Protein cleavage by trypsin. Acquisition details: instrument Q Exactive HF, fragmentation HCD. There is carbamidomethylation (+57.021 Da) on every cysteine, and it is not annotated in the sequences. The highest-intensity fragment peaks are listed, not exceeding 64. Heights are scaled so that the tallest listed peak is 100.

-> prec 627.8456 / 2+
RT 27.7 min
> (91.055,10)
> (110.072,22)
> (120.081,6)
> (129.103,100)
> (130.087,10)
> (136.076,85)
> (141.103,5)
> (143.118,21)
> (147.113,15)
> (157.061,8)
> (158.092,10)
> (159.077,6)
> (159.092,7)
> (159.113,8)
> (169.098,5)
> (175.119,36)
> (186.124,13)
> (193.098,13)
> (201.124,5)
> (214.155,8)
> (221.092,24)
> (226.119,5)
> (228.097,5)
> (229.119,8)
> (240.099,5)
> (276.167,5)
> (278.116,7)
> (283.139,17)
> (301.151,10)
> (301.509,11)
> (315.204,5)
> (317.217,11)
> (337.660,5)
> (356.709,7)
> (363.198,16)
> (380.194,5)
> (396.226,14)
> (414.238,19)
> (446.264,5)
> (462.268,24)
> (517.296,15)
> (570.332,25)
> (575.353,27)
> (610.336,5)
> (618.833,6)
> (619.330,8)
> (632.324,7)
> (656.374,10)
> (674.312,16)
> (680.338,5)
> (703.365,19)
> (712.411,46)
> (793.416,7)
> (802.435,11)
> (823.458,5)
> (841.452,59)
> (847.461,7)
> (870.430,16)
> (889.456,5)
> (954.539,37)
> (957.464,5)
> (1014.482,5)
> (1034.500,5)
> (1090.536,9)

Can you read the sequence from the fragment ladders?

The precursor at m/z 627.8456, charge 2+, has a neutral mass of 1253.677 Da.

y ions read from the C-terminal end; the starting point is water plus a proton (19.018):
y1 175.119: +156.101 = R
y2 276.167: +101.048 = T
y3 363.198: +87.031 = S
y4 462.268: +99.070 = V
y5 575.353: +113.085 = L/I
y6 712.411: +137.058 = H
y7 841.452: +129.041 = E
y8 954.539: +113.087 = L/I
Last y -> MH+ (whole peptide): 300.14 = an unresolved gap

The b series is read from the N-terminus and starts from a proton (1.007):
b 301.151: +300.144 = an unresolved gap
b 414.238: +113.087 = L/I
b 680.338: +266.100 = tentatively E + H, order unknown
b 793.416: +113.078 = L/I

That gives [300.144 Da]LEHLVSTR; these steps do not settle the rest. L = Leu or Ile.

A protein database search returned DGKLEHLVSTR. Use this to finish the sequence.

Gap 300.144 -> DGK (300.143)
The peptide's calculated mass is 1253.673 Da.

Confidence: 99%
Fragment matches: y7 (841.452) | y6 (712.411) | y8 (954.539) | y1 (175.119) | y5 (575.353) | y10²⁺ (570.332) | y4 (462.268) | immonium H (110.072) | b4 (414.238) | b3-H2O (283.139) | y3 (363.198) | b4-H2O (396.226) | internal GK (186.124) | b3 (301.151) | y1-NH3 (158.092) | parent-NH3²⁺ (619.330) | y6²⁺ (356.709) | b7 (793.416) | parent-H2O²⁺ (618.833) | internal LEH (380.194) | b6 (680.338) | y2 (276.167)